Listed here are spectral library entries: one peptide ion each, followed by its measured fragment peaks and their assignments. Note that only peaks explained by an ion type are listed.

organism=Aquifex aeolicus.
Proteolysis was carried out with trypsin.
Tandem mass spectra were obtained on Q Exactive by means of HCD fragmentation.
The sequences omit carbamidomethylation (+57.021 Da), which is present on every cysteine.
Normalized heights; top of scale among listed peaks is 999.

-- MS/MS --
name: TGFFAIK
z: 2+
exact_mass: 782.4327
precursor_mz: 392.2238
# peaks
- 159.077:381 b2
- 242.186:88 y2-H2O
- 260.197:425 y2
- 288.135:51 b3-H2O
- 306.145:108 b3
- 313.188:47 y5 2+
- 331.234:345 y3
- 352.165:310 int GFF
- 366.181:371 int FFA
- 383.218:43 parent-H2O 2+
- 423.203:454 int GFFA
- 478.303:683 y4
- 506.242:47 b5-H2O
- 625.371:620 y5
- 682.392:999 y6
Estimated probability: 98%

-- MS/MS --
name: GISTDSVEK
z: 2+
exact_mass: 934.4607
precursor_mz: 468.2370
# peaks
- 171.113:273 b2
- 230.150:93 a3
- 240.134:103 b3-H2O
- 258.145:150 b3
- 276.156:151 y2
- 462.257:127 y4
- 577.287:134 y5
- 678.336:167 y6
- 765.363:999 y7
Estimated probability: 99%

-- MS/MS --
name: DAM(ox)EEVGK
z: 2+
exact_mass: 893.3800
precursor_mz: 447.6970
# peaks
- 159.077:999 a2
- 186.123:158 y2-H2O
- 187.071:362 b2
- 204.134:711 y2
- 303.203:343 y3
- 322.665:403 y6-CH4SO 2+
- 334.106:229 b3
- 354.668:134 y6 2+
- 358.183:119 y7-CH4SO 2+
- 390.184:118 y7 2+
- 414.237:157 y4-H2O
- 415.697:239 parent-CH4SO 2+
- 432.245:213 y4
- 543.278:167 y5-H2O
- 561.289:586 y5
- 644.325:324 y6-CH4SO
- 708.322:586 y6
Estimated probability: 99%

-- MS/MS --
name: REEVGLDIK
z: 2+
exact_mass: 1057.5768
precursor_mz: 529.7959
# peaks
- 242.186:27 y2-H2O
- 260.197:372 y2
- 286.148:19 b2
- 375.225:22 y3
- 415.192:20 b3
- 514.261:35 b4
- 521.284:35 parent-NH3 2+
- 571.281:66 b5
- 656.374:23 a6
- 684.359:57 b6
- 782.372:60 b7-NH3
- 799.394:999 b7
- 912.483:90 b8
Estimated probability: 99%

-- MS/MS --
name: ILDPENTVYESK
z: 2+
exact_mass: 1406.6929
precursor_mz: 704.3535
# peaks
- 185.092:54 int DP-CO
- 199.109:51 int PE-CO
- 199.180:791 a2
- 201.124:35 int TV
- 213.086:54 int DP
- 227.102:99 int PE
- 227.175:341 b2
- 229.118:56 int LD
- 234.145:189 y2
- 293.115:28 int YE
- 341.147:72 int PEN
- 342.132:48 int DPE
- 342.202:272 b3
- 345.178:33 y3-H2O
- 363.187:66 y3
- 442.195:42 int PENT
- 524.753:51 y9-H2O 2+
- 525.244:63 y9-NH3 2+
- 526.251:270 y4
- 533.756:537 y9 2+
- 541.263:49 int PENTV
- 582.761:39 y10-NH3 2+
- 591.266:73 y10 2+
- 625.318:104 y5
- 726.368:116 y6
- 823.384:29 y7-NH3
- 840.409:250 y7
- 951.434:45 y8-H2O
- 969.450:144 y8
- 1048.500:37 y9-H2O
- 1066.504:999 y9
- 1163.529:32 y10-H2O
- 1164.512:44 y10-NH3
- 1181.532:622 y10
- 1294.613:113 y11
Estimated probability: 99%